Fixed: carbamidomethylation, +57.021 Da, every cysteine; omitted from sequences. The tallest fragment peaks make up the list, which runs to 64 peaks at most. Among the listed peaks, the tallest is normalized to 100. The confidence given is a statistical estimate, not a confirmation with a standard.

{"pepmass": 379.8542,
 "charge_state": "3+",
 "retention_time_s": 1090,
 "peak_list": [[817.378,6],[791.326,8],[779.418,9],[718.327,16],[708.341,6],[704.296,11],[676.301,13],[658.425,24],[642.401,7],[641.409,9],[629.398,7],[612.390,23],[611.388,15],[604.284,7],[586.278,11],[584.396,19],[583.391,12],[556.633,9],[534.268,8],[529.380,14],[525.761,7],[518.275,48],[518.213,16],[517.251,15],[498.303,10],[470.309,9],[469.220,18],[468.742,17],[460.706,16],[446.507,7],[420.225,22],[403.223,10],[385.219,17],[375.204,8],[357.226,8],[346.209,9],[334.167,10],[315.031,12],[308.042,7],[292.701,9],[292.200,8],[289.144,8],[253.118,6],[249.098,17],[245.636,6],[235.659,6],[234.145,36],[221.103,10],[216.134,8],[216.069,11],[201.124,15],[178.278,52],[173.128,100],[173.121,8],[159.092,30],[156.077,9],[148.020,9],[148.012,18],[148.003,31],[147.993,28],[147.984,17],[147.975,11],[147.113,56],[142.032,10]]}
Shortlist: {"SIRCSNWSK": 0.99}
Chemical formula: C47H76N16O15S; Precursor error: +1.0 ppm; Intensity explained: 38%; Bonds covered: 8 of 8; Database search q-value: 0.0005; Species: Homo sapiens; Measured neutral mass: 1136.541 Da
Annotated peaks:
- 147.113: y1
- 159.092: imm W
- 173.128: a2
- 201.124: b2
- 216.134: y2-H2O
- 234.145: y2
- 357.226: b3
- 420.225: y3
- 460.706: y7-NH3(2+)
- 469.220: y7(2+)
- 517.251: b4
- 518.213: int RCSN
- 525.761: y8(2+)
- 534.268: y4
- 586.278: b5-H2O
- 604.284: b5
- 718.327: b6

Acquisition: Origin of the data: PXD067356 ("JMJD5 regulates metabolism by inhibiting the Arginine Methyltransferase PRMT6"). Organisms in this study: Homo sapiens and Mus musculus. Sample details: genotype: JMJD5 wild type. Cleaved with trypsin. Instrument: Orbitrap Fusion Lumos (fragmentation by HCD).